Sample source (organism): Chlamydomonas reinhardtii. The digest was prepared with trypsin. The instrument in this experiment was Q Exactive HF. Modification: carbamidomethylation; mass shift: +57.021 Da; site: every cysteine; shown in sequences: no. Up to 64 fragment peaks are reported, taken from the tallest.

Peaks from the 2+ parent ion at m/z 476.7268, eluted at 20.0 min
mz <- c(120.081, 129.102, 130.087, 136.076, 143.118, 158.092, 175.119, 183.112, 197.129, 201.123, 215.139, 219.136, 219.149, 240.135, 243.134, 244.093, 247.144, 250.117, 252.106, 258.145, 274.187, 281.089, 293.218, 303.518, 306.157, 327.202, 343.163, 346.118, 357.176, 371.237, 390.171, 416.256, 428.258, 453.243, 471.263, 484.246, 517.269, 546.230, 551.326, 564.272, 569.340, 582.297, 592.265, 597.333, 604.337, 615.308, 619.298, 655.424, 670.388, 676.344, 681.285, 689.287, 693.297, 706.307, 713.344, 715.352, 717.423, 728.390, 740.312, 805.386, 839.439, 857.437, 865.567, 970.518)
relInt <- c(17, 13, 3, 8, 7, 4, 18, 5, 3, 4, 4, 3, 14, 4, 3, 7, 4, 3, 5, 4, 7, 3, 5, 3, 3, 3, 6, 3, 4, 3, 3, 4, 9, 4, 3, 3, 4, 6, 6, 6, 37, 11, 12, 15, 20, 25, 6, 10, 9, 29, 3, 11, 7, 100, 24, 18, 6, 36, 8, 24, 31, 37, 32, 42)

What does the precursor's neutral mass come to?
Result 951.439 Da; calc: (m/z − 1.00728) × 2.

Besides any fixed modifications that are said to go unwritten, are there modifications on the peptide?
No reportable modification.

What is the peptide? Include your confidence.
  FVNACWR: good

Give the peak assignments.
imm. F = 120.081; y1-NH3 = 158.092; y1 = 175.119; a2 = 219.149; b2 = 247.144; internal NAC = 346.118; b5 = 592.265; y5-NH3 = 689.287; y5 = 706.307; y6 = 805.386

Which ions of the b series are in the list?
b2 and b5.

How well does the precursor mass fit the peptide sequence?
+0.6 ppm, based on a calculated m/z of 476.7265.

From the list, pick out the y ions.
y1, y5 and y6.

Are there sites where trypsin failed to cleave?
No, none.